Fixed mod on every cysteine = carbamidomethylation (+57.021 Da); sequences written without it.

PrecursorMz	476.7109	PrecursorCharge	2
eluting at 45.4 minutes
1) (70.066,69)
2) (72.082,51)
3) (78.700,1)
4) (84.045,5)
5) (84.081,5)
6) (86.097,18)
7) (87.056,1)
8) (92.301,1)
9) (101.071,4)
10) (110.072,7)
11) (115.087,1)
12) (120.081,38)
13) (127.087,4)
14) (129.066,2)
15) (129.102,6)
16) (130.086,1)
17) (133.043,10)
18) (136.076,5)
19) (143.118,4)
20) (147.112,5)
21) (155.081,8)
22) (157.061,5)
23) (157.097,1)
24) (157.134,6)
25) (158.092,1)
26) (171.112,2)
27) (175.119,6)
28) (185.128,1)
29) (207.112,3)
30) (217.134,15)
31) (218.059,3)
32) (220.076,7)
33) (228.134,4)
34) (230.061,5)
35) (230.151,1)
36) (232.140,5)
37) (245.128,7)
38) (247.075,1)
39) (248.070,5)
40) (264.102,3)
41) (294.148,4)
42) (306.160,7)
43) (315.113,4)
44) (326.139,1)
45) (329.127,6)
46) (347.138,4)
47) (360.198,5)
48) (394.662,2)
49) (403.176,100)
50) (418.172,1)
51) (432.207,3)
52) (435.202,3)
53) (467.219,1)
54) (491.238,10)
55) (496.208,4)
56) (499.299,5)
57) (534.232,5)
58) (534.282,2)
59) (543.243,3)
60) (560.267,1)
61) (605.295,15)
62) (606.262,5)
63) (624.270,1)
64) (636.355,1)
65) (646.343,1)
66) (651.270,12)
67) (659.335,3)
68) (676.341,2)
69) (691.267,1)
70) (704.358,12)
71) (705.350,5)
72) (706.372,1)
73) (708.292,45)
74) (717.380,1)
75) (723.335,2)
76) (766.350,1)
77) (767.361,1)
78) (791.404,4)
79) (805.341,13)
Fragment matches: 175.12 is y1, 232.14 is y2, 360.20 is y3, 491.24 is y4, 651.27 is y5, 326.14 is y5²⁺, 708.29 is y6, 805.34 is y7, 403.18 is y7²⁺, 245.13 is b2, 158.09 is y1-NH3, 691.27 is y6-NH3, 394.66 is y7-NH3²⁺, 217.13 is a2, 127.09 is internal PG-CO, 155.08 is internal PG, 218.06 is internal GC, 315.11 is internal PGC, 70.07 is imm(P), 84.05 is imm(Q-NH3), 101.07 is imm(Q), 120.08 is imm(F), 133.04 is imm(C(cam))
Likeliest peptide: FPGCMQGR
Match confidence: confident, 99%
Modifications: only the fixed ones | Theoretical neutral mass: 951.4055 Da | Error: +1.8 ppm | Share of listed intensity explained: 59% | Backbone bonds with an ion: 7 of 7 | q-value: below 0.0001 | From protein: Phosphoenolpyruvate carboxykinase [GTP], mitochondrial (Pck2, Q8BH04) | Protein positions: 148-155 | Species: Mus musculus | Stretches of unproven order: none

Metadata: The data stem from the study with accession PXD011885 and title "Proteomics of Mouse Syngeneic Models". The biological material was derived from Mus musculus. Recorded for this sample: strain: CT26; tumor type: colorectal cancer; extract: membrane-enriched fraction. The peptides come from proteins digested with trypsin. Run on Q Exactive, fragmented with HCD.